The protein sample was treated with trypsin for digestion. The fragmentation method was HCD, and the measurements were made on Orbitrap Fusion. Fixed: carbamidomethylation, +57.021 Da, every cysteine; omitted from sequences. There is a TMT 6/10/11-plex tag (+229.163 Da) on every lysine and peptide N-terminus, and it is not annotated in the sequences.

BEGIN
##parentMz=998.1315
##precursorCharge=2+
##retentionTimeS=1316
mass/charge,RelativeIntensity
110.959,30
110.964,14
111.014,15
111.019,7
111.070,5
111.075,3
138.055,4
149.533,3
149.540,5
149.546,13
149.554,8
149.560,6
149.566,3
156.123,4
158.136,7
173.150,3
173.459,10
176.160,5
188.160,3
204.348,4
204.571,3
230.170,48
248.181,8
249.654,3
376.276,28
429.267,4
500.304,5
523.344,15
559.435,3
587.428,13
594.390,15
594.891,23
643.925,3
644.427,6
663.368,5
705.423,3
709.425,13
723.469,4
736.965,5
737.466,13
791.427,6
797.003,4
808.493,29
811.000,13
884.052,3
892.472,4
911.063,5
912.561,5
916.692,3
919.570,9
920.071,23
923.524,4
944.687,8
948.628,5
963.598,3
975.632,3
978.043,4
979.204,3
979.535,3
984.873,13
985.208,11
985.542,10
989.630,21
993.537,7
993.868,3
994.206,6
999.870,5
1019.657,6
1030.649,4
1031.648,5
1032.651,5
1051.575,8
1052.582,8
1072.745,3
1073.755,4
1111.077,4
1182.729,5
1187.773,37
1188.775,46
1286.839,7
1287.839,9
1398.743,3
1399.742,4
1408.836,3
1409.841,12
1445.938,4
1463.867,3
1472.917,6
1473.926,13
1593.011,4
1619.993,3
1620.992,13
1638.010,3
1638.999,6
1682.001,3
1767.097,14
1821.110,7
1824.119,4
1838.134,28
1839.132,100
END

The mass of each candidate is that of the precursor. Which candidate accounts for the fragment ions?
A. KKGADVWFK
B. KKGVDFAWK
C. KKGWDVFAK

Candidate A.

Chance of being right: 99%
Interpreted peaks: 230.17: intact tag | 376.28: y1 | 523.34: y2 | 559.44: a1 | 587.43: b1 | 594.39: b5(2+) | 643.93: b6(2+) | 709.43: y3 | 736.97: b7(2+) | 808.49: y4 | 916.69: a2 | 923.52: y5 | 944.69: b2 | 1051.58: y7 | 1052.58: y7 iso1 | 1072.75: b4 | 1187.77: b5 | 1188.78: b5 iso1 | 1286.84: b6 | 1287.84: b6 iso1 | 1408.84: y8 | 1472.92: b7 | 1619.99: b8